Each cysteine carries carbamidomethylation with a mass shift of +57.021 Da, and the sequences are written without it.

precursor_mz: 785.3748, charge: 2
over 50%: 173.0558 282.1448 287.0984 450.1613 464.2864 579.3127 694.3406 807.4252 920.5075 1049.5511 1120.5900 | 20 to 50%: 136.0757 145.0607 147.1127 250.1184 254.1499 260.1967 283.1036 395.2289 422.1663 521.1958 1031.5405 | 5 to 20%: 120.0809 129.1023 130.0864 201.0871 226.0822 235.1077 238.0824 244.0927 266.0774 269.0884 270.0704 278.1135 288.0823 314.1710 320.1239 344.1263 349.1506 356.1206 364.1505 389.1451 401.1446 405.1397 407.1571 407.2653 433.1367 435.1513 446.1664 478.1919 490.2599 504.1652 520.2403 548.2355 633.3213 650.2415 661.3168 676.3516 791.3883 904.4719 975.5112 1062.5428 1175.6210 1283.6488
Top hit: [Carbamyl]-ENYAELLDDGFLK (confidence 0.90)
Modifications: carbamylation on the N-terminus; Monoisotopic mass: 1568.7359 Da; Backbone bonds with an ion: 12 of 12; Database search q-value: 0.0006; Protein: Collagen alpha-1(VI) chain (Col6a1, Q04857); Neutral mass: 1568.735 Da; Order not shown by the fragments: none
Annotated peaks: {"120.0809": "imm(F)", "129.1023": "y1-H2O+", "130.0864": "y1-NH3+", "136.0757": "imm(Y)", "145.0607": "a1+", "147.1127": "y1+", "173.0558": "b1+", "201.0871": "internal-AE", "235.1077": "internal-YA", "250.1184": "internal-NY-CO", "260.1967": "y2+", "269.0884": "b2-H2O+", "270.0704": "b2-NH3+", "278.1135": "internal-NY", "287.0984": "b2+", "288.0823": "internal-DDG", "314.1710": "internal-AEL", "320.1239": "internal-DGF", "349.1506": "internal-NYA", "364.1505": "internal-YAE", "407.2653": "y3+", "422.1663": "a3+", "433.1367": "b3-NH3+", "435.1513": "internal-DDGF", "450.1613": "b3+", "464.2864": "y4+", "478.1919": "internal-NYAE", "521.1958": "b4+", "579.3127": "y5+", "633.3213": "y11-H2O++", "650.2415": "b5+", "694.3406": "y6+", "807.4252": "y7+", "920.5075": "y8+", "1031.5405": "y9-H2O+", "1049.5511": "y9+", "1120.5900": "y10+", "1283.6488": "y11+"}

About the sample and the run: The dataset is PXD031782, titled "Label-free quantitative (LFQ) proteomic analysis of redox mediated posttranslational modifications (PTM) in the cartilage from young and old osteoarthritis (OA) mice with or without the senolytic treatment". This one is from Mus musculus. The sample: strain: C57BL/6; material: knee joint cartilage; health: osteoarthritis (anterior cruciate ligament transection). Digested with trypsin. The mass spectrometer used for acquisition was Q Exactive HF.